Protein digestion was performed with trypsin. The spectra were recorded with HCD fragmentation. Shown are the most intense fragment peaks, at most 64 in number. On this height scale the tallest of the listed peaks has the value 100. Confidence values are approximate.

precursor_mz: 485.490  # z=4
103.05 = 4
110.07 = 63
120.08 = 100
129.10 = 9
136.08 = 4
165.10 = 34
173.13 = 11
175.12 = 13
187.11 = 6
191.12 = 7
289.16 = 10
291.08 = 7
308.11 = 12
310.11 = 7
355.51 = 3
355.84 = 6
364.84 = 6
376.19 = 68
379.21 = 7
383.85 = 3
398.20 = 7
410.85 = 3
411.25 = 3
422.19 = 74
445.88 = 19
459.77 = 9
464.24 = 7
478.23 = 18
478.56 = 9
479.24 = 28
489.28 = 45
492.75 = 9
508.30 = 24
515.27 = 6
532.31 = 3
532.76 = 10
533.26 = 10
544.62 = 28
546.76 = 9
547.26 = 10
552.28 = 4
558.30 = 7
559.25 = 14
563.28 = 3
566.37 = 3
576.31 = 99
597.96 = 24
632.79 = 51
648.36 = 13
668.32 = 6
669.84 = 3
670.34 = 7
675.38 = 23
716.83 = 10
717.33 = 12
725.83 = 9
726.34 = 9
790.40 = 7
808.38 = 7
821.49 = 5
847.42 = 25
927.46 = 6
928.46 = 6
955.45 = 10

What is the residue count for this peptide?
Peptide length = 17 residues.

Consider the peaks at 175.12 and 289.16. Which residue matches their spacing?
They sit 114.04 apart, and that matches asparagine (N) (residue mass 114.04).

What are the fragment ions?
110.07 [imm H]; 120.08 [imm F]; 175.12 [y1]; 187.11 [int VS]; 289.16 [y2]; 308.11 [b2]; 310.11 [int HGD]; 364.84 [b9+++]; 376.19 [y3]; 383.85 [b10+++]; 422.19 [b11+++]; 478.23 [b8++]; 489.28 [y4]; 492.75 [y9++]; 544.62 [y15+++]; 546.76 [b9++]; 547.26 [b9++ M+1]; 558.30 [y5-H2O]; 576.31 [y5]; 597.96 [y16+++]; 632.79 [b11++]; 669.84 [y13++]; 675.38 [y6]; 716.83 [b13-H2O++]; 717.33 [b13-H2O++ M+1]; 725.83 [b13++]; 726.34 [b13++ M+1]; 790.40 [y7]; 847.42 [y8]; 927.46 [a8]; 928.46 [a8 M+1]; 955.45 [b8]

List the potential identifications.
FC[+57.0215]HRPSGLHGDVSLSNR
Chance of being right: 0.99